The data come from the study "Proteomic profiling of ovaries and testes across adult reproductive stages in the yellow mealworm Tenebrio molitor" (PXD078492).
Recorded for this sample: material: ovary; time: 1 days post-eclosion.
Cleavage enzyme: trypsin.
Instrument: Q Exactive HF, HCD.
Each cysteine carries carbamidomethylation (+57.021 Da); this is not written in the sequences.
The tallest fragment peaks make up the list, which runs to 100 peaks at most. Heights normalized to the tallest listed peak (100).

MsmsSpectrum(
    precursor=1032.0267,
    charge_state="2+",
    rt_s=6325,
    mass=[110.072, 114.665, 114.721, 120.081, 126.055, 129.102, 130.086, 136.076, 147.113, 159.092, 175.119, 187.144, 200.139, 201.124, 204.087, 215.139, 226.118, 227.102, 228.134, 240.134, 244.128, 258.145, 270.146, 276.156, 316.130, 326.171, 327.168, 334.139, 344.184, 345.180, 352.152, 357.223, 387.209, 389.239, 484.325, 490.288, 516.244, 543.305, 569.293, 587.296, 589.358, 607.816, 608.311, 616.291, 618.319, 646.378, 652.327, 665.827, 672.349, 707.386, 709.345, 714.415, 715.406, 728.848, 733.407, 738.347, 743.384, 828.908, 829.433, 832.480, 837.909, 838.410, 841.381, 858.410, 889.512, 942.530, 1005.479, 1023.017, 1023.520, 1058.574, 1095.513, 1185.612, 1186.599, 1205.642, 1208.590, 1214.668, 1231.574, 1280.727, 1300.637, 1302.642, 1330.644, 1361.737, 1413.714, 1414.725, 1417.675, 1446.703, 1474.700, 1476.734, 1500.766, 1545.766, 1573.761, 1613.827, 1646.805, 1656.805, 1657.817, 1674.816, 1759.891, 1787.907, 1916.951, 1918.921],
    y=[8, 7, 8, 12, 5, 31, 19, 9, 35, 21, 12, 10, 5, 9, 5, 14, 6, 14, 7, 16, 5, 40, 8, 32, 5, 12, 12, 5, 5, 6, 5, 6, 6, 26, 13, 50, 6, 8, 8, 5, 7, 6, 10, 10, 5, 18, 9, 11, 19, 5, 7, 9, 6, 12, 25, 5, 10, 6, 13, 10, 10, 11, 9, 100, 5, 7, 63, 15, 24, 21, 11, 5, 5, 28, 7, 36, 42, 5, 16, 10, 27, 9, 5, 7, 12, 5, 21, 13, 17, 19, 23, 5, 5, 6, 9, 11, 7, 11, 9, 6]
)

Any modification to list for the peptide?
No, none to report.

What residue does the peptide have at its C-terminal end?
Lysine (K)

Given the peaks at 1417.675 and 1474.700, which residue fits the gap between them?
For a gap of 57.025, the match is glycine (G), with residue mass 57.021.

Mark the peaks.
{"120.08": "imm F", "129.10": "y1-H2O", "130.09": "y1-NH3", "147.11": "y1", "159.09": "imm W", "187.14": "TL-CO internal", "201.12": "SL internal", "215.14": "TL internal", "226.12": "VSG-H2O internal", "227.10": "PE internal", "244.13": "VSG internal", "258.15": "y2-H2O", "276.16": "y2", "316.13": "WE internal", "326.17": "PEV internal", "334.14": "ADF internal", "344.18": "TLE internal", "345.18": "SGVT internal", "357.22": "b3", "389.24": "y3", "490.29": "y4", "516.24": "SLWE internal", "543.31": "b4", "569.29": "PEVSGV internal", "589.36": "y5", "616.29": "b10²⁺", "646.38": "y6", "652.33": "y12-NH3²⁺", "665.83": "b11²⁺", "672.35": "b5", "709.35": "b12²⁺", "715.41": "y7-H2O", "728.85": "b13-H2O²⁺", "733.41": "y7", "743.38": "b6", "828.91": "b15-H2O²⁺", "832.48": "y8", "837.91": "b15²⁺", "838.41": "b15²⁺ iso1", "841.38": "b7-NH3", "858.41": "b7", "1005.48": "b8", "1023.02": "precursor-H2O²⁺", "1023.52": "precursor-NH3²⁺", "1058.57": "y10", "1205.64": "y11", "1231.57": "b10", "1302.64": "a11", "1330.64": "b11", "1417.68": "b12", "1446.70": "a13", "1474.70": "b13", "1545.77": "a14", "1573.76": "b14", "1656.81": "b15-H2O", "1657.82": "b15-H2O iso1", "1674.82": "b15", "1787.91": "b16", "1916.95": "b17"}

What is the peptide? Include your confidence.
  RSLWEADFPEVSGVTLEK (99%)

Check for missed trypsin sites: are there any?
The peptide has 1, after R1.

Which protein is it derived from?
Uncharacterized protein (GEV33_008753, A0A8J6HI48), residues 20 to 37; number of other genes with the same peptide: 1.

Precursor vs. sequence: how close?
The theoretical m/z is 1032.0258, which gives an error of +0.8 ppm.